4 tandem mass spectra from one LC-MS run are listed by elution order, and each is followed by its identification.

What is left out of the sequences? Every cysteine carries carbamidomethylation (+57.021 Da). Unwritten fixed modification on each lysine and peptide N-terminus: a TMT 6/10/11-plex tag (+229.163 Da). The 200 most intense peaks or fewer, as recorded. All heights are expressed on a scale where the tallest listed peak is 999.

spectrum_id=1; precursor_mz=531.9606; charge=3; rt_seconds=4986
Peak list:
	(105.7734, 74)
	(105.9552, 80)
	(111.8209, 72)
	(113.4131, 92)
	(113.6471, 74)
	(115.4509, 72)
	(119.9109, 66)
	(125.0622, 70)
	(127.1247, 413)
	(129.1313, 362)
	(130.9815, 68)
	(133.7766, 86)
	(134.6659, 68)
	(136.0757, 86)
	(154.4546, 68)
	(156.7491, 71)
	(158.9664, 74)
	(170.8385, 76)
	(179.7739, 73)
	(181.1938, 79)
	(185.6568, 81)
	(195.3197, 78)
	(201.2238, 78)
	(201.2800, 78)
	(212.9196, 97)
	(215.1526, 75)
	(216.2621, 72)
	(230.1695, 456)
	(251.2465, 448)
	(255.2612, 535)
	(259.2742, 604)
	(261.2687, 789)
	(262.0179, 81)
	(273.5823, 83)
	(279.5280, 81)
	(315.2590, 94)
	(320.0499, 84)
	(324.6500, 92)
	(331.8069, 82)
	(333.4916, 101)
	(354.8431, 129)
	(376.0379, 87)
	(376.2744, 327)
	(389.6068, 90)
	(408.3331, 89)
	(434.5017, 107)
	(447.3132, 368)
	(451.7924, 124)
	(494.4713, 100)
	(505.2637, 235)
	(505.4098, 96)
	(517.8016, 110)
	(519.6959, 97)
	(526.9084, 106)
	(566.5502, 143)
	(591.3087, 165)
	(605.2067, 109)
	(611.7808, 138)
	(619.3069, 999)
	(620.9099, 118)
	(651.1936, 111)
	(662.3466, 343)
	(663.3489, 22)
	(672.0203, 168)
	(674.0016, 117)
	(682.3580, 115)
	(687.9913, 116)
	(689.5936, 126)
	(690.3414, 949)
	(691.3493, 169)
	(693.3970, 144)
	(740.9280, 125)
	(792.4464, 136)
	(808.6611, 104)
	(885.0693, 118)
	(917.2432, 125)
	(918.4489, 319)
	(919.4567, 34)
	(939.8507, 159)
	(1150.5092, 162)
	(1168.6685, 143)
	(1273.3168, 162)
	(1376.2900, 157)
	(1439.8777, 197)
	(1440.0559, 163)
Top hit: SMGNAIDTQAK
Estimated confidence: confident
Peaks accounted for: y1 (376.2744); y2 (447.3132); b3 (505.2637); b4 (619.3069); b5 (690.3414); b7 (918.4489); a4 (591.3087); a5 (662.3466); tag ion (230.1695); reporter ion (127.1247); reporter ion (129.1313); a5 M+1 (663.3489); b5 M+1 (691.3493); b7 M+1 (919.4567)

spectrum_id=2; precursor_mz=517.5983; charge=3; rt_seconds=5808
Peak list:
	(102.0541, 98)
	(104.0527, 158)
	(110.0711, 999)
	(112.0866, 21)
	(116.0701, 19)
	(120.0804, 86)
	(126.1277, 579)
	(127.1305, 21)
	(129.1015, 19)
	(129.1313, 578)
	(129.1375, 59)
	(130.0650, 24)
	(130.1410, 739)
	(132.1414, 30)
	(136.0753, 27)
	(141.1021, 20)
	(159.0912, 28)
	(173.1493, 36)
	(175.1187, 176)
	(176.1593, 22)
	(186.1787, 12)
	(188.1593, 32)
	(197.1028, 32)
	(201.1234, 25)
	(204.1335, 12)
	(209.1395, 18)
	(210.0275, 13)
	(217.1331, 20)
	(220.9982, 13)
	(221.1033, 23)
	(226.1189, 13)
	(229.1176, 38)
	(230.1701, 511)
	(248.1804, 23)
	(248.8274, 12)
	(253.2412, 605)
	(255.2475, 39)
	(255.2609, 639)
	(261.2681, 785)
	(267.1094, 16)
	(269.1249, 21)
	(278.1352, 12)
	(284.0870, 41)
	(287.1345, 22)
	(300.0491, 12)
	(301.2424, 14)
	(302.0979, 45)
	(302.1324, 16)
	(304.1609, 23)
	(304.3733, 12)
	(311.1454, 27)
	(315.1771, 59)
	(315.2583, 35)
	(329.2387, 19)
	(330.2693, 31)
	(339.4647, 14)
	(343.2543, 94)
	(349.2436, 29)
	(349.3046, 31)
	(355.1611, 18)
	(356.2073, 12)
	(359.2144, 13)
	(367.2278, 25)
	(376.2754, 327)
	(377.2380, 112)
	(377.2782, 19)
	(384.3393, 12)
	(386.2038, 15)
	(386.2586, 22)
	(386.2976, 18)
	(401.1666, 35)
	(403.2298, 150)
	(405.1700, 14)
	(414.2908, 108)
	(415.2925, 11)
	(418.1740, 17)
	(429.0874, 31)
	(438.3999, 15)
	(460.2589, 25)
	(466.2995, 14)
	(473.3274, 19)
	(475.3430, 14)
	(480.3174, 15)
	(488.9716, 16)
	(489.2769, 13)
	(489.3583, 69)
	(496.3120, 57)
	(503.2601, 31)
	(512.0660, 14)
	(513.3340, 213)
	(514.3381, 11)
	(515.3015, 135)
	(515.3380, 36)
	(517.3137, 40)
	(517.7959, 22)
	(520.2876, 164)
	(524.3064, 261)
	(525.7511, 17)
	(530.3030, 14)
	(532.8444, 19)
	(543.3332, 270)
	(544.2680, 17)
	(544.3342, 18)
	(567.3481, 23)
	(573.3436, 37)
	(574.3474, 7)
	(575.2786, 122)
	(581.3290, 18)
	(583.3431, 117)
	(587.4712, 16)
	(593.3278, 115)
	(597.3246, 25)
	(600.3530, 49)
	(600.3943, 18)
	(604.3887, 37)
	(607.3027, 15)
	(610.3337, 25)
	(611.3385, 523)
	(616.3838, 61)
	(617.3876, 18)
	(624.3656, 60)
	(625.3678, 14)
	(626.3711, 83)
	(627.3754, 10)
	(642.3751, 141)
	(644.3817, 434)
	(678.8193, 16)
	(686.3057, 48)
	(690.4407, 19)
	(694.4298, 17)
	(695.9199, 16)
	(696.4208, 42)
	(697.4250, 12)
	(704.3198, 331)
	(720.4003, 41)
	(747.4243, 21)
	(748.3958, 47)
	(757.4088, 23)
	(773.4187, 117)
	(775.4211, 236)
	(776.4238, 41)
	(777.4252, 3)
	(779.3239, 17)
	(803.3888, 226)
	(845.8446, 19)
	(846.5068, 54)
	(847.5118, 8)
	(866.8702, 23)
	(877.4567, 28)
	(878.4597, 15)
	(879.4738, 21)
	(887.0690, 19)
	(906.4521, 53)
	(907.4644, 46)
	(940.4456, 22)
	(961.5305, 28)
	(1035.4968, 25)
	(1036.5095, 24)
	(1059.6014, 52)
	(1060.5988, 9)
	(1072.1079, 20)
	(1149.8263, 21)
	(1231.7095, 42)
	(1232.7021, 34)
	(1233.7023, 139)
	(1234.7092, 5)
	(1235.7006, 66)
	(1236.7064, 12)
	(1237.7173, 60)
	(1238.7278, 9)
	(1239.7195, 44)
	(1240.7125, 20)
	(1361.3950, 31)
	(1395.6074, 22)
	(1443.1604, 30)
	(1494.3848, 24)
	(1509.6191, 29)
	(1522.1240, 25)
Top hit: FFSHVEGDVER
Estimated confidence: confident
Peaks accounted for: y1 (175.1187); y2 (304.1609); y3 (403.2298); y5 (575.2786); y6 (704.3198); y7 (803.3888); y8 (940.4456); b1 (377.2380); b2 (524.3064); b3 (611.3385); b4 (748.3958); y2-NH3 (287.1345); y3-NH3 (386.2038); y6-H2O (686.3057); b3-H2O (593.3278); a1 (349.2436); a2 (496.3120); a3 (583.3431); a4 (720.4003); int(EGD-H2O) (284.0870); int(EGD) (302.0979); int(VEGD) (401.1666); imm(E) (102.0541); imm(H) (110.0711); imm(R-NH3) (112.0866); imm(F) (120.0804); tag ion (230.1701); reporter ion (126.1277); reporter ion (127.1305); reporter ion (129.1313); reporter ion (129.1375); reporter ion (130.1410)

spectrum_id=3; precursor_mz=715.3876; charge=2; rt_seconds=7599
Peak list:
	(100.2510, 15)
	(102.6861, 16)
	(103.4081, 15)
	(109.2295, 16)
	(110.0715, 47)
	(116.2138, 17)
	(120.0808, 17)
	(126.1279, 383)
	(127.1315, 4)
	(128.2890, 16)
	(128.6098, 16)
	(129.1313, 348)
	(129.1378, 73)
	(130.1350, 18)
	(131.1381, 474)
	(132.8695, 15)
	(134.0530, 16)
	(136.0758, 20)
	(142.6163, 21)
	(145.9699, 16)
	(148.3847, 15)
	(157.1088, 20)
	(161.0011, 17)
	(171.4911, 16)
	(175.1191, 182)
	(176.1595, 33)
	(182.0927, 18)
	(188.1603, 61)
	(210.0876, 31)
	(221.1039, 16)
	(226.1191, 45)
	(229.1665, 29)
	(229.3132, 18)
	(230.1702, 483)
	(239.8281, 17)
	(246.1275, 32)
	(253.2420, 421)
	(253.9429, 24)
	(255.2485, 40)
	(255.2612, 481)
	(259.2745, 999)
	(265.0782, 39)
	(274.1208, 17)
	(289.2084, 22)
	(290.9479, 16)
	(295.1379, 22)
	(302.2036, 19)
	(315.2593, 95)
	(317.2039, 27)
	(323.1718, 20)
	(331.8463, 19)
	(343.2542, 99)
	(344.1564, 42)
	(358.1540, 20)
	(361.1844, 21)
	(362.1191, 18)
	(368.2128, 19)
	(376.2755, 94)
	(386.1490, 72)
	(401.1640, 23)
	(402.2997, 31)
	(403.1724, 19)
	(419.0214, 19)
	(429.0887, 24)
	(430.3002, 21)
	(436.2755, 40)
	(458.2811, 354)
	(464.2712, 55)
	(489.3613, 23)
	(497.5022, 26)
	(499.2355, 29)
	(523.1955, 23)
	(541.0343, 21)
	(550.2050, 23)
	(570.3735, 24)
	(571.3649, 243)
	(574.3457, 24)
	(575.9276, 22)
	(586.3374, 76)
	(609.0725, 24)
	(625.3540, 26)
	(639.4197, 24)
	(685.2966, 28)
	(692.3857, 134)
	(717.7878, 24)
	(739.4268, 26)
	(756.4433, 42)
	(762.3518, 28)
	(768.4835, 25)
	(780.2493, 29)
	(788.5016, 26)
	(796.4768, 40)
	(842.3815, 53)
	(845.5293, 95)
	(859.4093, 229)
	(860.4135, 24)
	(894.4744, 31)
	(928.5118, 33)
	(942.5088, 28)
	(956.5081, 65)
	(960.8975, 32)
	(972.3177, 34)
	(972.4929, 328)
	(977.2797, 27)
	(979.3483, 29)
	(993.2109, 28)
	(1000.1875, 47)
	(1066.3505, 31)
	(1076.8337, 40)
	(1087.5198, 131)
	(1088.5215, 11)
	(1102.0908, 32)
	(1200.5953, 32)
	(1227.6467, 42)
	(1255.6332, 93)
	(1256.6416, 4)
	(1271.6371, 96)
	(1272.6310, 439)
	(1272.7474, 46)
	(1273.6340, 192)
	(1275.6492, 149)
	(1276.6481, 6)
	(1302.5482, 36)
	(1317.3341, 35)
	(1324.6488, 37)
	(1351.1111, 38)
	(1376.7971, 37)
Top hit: IDIPQCIADR
Estimated confidence: confident
Peaks accounted for: y1 (175.1191); y3 (361.1844); y6 (762.3518); y7 (859.4093); y8 (972.4929); y9 (1087.5198); b1 (343.2542); b2 (458.2811); b3 (571.3649); b5 (796.4768); b6 (956.5081); y1-H2O (157.1088); y3-NH3 (344.1564); y7-NH3 (842.3815); a1 (315.2593); a5 (768.4835); a6 (928.5118); int(PQC) (386.1490); int(IPQC) (499.2355); int(PQCIAD) (685.2966); tag ion (230.1702); reporter ion (126.1279); reporter ion (127.1315); reporter ion (129.1313); reporter ion (129.1378); reporter ion (130.1350); reporter ion (131.1381); y7 M+1 (860.4135); y9 M+1 (1088.5215)

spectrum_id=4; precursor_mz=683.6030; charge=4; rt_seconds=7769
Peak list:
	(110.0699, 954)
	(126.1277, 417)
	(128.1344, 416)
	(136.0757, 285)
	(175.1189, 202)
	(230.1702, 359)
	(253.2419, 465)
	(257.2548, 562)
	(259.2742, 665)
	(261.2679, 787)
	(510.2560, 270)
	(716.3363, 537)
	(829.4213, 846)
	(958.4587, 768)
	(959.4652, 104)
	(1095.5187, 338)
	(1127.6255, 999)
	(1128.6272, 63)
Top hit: VREDGLLDPPLSDHEIYTNYR
Estimated confidence: fairly confident
Peaks accounted for: y1 (175.1189); y5 (716.3363); y6 (829.4213); y7 (958.4587); y8 (1095.5187); b8 (1127.6255); int(PPLSD) (510.2560); imm(H) (110.0699); imm(Y) (136.0757); tag ion (230.1702); reporter ion (126.1277); reporter ion (128.1344); y7 M+1 (959.4652); b8 M+1 (1128.6272)

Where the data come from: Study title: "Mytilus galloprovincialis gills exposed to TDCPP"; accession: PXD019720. Source species: Mytilus galloprovincialis. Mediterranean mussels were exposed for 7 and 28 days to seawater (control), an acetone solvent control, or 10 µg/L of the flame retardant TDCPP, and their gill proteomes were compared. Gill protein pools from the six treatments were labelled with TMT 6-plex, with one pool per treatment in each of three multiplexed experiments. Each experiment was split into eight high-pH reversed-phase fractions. The sample: run type: fraction series; material: gills; mixed conditions: control, solvent control (acetone) and TDCPP 10 µg/L at 7 and 28 days; extract: high pH reversed-phase peptide fraction; fraction: fraction 4. The protease here was trypsin. The peptides were measured on LTQ Orbitrap Elite.